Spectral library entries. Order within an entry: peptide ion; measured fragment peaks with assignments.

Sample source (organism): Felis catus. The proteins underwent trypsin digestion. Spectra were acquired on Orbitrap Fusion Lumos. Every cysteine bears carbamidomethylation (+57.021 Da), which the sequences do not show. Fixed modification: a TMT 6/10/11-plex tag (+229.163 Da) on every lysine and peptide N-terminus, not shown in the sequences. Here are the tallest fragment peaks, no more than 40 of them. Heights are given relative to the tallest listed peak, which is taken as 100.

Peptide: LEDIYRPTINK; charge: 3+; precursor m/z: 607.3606
110.071	37	?
120.080	29	?
136.075	39	imm Y
175.118	17	?
178.237	25	?
230.169	100	cleaved tag
244.165	21	?
248.180	57	?
315.258	23	a1
343.254	28	b1
376.275	66	y1
401.228	16	?
442.321	16	?
447.310	19	?
451.261	21	?
490.315	22	y2
508.323	21	?
510.289	25	b6²⁺
540.266	24	?
552.331	32	?
587.323	75	b3
598.873	42	?
603.396	19	y3
617.378	76	y8²⁺
674.892	17	y9²⁺
682.375	18	?
682.878	44	?
700.404	32	b4
739.416	18	y10²⁺
772.476	20	?
795.955	20	?
800.443	21	?
801.437	28	?
801.502	39	y5
823.470	15	?
831.471	35	?
831.973	74	?
832.977	74	?
895.421	21	?
1002.536	18	b6-NH3
ID confidence: 99%

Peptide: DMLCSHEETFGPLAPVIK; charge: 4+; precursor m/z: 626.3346
110.071	9	imm H
120.080	13	imm F
169.133	34	internal-PV-CO
175.118	6	?
183.148	7	internal-PL-CO
197.128	19	internal-PV
211.143	6	internal-PL
230.169	14	cleaved tag
343.243	26	y4²⁺
376.275	55	y1
473.227	10	?
487.225	9	b6²⁺
489.359	92	y2
527.374	5	?
551.746	25	b7²⁺
588.427	32	y3
602.269	6	?
616.267	42	b8²⁺
643.790	5	?
644.779	9	?
652.792	6	?
657.786	48	b9-H2O²⁺
666.791	34	b9²⁺
685.480	61	y4
717.322	9	?
726.326	7	?
731.321	14	b10-H2O²⁺
740.325	12	b10²⁺
746.822	7	?
749.351	9	b4
756.514	5	y5
759.830	23	b11-H2O²⁺
768.334	5	?
768.836	100	b11²⁺
817.361	16	b12²⁺
836.381	8	b5
859.907	12	?
873.905	10	b13²⁺
973.440	6	b6
1102.485	5	b7
ID confidence: 99%